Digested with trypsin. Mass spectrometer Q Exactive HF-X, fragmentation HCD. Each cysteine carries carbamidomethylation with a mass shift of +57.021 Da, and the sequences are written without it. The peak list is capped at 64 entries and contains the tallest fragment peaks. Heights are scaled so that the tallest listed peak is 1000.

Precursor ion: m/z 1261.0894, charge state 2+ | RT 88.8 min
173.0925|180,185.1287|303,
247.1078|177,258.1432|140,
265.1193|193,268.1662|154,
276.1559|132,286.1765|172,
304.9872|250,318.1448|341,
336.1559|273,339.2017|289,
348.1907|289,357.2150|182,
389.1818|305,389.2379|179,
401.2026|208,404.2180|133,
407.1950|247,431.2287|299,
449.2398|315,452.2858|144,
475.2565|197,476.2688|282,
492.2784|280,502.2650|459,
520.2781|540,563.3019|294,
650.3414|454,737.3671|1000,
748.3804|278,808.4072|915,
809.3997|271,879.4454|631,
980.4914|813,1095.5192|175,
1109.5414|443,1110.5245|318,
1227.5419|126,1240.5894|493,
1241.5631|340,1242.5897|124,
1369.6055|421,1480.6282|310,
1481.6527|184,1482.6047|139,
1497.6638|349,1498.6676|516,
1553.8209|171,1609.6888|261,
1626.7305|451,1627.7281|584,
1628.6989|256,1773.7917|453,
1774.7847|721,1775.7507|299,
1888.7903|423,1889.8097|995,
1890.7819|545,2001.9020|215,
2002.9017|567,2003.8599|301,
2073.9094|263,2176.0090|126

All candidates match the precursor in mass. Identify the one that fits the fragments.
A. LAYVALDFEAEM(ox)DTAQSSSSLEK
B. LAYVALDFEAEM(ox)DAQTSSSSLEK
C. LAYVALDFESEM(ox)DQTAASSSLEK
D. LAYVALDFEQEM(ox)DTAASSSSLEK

LAYVALDFEQEM(ox)DTAASSSSLEK, listed as D. How many b and y ions does each candidate match? 12 for A, 12 for B, 12 for C and 16 for D.

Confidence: near certain, 99%
Labelled peaks: 737.37 is y7; 808.41 is y8; 980.49 is y10; 879.45 is y9; 1890.78 is y17; 650.34 is y6; 185.13 is b2; 2003.86 is y18; 1775.75 is y16; 563.30 is y5; 348.19 is b3; 476.27 is y4; 1628.70 is y15; 1481.65 is y14-18; 389.24 is y3; 1095.52 is y11; 258.14 is y2-18; 1482.60 is y14-17; 276.16 is y2